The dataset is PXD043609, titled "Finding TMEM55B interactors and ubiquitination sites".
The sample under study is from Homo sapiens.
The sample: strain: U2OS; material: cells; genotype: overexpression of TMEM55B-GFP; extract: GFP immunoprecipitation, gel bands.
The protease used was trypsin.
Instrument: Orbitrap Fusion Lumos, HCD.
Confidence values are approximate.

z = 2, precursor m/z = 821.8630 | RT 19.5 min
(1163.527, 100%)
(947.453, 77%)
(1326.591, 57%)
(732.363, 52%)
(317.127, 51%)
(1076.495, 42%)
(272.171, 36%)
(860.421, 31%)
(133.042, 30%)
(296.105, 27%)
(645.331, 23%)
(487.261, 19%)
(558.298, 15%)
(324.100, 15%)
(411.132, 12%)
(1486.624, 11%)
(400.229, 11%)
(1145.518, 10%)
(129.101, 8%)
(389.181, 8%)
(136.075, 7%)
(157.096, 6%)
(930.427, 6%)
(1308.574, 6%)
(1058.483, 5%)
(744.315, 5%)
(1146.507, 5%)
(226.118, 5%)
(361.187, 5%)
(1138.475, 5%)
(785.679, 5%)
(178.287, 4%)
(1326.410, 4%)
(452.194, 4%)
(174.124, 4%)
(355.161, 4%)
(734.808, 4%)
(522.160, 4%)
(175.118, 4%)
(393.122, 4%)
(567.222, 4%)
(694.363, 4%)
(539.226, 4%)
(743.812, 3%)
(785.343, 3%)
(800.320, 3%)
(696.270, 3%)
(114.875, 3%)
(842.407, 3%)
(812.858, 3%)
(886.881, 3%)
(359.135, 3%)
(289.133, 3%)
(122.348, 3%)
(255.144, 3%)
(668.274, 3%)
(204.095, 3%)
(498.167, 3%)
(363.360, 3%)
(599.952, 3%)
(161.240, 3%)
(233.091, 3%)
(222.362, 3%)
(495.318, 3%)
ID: GVC[Carbamidomethyl]YSESQSSASQPR
Conf.: 99%
Modified residues: carbamidomethylation on C3
Elemental formula: C65H103N21O27S
Error: +3.7 ppm
Cleavages seen: 13 of 14
Species: Homo sapiens
Neutral mass: 1641.711 Da
Residues the ladder does not order: G1-V2
Peak assignments:
175.12 → y1
272.17 → y2
400.23 → y3
487.26 → y4
558.30 → y5
645.33 → y6
732.36 → y7
860.42 → y8
947.45 → y9
1076.50 → y10
1163.53 → y11
1326.59 → y12
1486.62 → y13
743.81 → y13++
157.10 → b2
317.13 → b3
567.22 → b5
696.27 → b6
255.14 → y2-NH3
842.41 → y8-H2O
930.43 → y9-NH3
1058.48 → y10-H2O
1145.52 → y11-H2O
1146.51 → y11-NH3
1308.57 → y12-H2O
734.81 → y13-H2O++
129.10 → a2
289.13 → a3
539.23 → a5
668.27 → a6
812.86 → p-H2O++
226.12 → int QP
296.11 → int C[Carbamidomethyl]Y-CO
324.10 → int C[Carbamidomethyl]Y
393.12 → int C[Carbamidomethyl]YS-H2O
411.13 → int C[Carbamidomethyl]YS
133.04 → immonium C(cam)
136.08 → immonium Y
744.32 → y13++ iso1